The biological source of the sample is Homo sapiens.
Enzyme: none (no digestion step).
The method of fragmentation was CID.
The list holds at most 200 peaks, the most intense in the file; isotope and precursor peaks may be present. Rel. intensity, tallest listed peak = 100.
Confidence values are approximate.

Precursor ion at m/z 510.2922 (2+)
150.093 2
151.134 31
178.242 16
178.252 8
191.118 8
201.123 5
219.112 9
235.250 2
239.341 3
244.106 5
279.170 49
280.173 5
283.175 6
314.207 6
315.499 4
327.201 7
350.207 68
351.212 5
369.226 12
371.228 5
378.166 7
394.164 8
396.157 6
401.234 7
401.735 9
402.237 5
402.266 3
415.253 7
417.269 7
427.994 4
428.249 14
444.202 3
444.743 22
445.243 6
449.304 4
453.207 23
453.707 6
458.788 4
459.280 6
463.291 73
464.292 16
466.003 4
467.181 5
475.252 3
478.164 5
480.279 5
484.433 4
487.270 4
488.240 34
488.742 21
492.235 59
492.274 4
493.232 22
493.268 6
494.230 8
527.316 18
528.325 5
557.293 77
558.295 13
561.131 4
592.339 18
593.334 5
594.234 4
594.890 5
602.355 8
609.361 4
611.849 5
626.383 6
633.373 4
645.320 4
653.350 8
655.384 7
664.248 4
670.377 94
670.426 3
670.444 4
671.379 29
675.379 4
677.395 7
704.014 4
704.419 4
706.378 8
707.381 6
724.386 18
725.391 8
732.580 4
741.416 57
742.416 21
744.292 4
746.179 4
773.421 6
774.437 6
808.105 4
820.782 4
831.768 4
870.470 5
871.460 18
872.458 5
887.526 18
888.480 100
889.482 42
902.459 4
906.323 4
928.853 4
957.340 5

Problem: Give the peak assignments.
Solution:
m/z 191.118: int AF-CO
m/z 201.123: b2
m/z 219.112: int AF
m/z 279.170: y2
m/z 280.173: y2 13C
m/z 314.207: b3
m/z 350.207: y3
m/z 351.212: y3 13C
m/z 428.249: b4
m/z 463.291: y4
m/z 464.292: y4 13C
m/z 557.293: b5
m/z 558.295: b5 13C
m/z 592.339: y5
m/z 653.350: b6-NH3
m/z 670.377: b6
m/z 671.379: b6 13C
m/z 706.378: y6
m/z 707.381: y6 13C
m/z 724.386: b7-NH3
m/z 725.391: b7-NH3 13C
m/z 741.416: b7
m/z 742.416: b7 13C
m/z 870.470: b8-H2O
m/z 871.460: b8-NH3
m/z 872.458: b8-NH3 13C
m/z 888.480: b8
m/z 889.482: b8 13C

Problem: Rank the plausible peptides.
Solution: SLLNEIAFL (99%)
Likely also present: VLLFETALL, charge 2, m/z 509.81; its peaks: y4 417.269, b5 602.355, b7 774.437, b8 887.526